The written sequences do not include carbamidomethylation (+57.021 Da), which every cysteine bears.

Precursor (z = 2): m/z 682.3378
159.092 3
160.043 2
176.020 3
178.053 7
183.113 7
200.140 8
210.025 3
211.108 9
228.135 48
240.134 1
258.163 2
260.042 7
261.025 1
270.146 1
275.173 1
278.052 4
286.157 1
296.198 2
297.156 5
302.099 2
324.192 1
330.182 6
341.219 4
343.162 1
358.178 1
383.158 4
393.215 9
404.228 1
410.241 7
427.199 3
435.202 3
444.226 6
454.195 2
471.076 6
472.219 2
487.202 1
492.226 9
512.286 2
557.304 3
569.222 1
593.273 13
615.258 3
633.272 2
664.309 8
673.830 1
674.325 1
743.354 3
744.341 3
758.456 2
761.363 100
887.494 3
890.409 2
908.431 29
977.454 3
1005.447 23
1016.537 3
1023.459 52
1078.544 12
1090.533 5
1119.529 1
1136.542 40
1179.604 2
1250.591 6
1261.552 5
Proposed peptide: LNIS(+27.99)FPATGCQK
Probability correct: 0.90
Modifications: formylation on S4
Chemical formula: C59H94N16O19S
Calculated mass: 1362.6602 Da
Precursor mass error: +0.6 ppm
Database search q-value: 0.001
Species: Mus musculus
Measured neutral mass: 1362.661 Da
Marked peaks:
275.173 → y2+
435.202 → y3+
492.226 → y4+
593.273 → y5+
664.309 → y6+
761.363 → y7+
908.431 → y8+
1023.459 → y9+
1136.542 → y10+
1250.591 → y11+
228.135 → b2+
341.219 → b3+
743.354 → y7-H2O+
744.341 → y7-NH3+
1005.447 → y9-H2O+
211.108 → b2-NH3+
324.192 → b3-NH3+
200.140 → a2+
673.830 → prec-NH3++
270.146 → internal PAT
343.162 → internal NIS(+27.99)
487.202 → internal PATGC
615.258 → internal PATGCQ

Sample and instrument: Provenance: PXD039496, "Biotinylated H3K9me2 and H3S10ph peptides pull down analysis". The sample was sourced from Mus musculus. The digest was prepared with trypsin. Instrument | Orbitrap Fusion Lumos. The software merged each recognised isotope cluster into one peak at charge 1.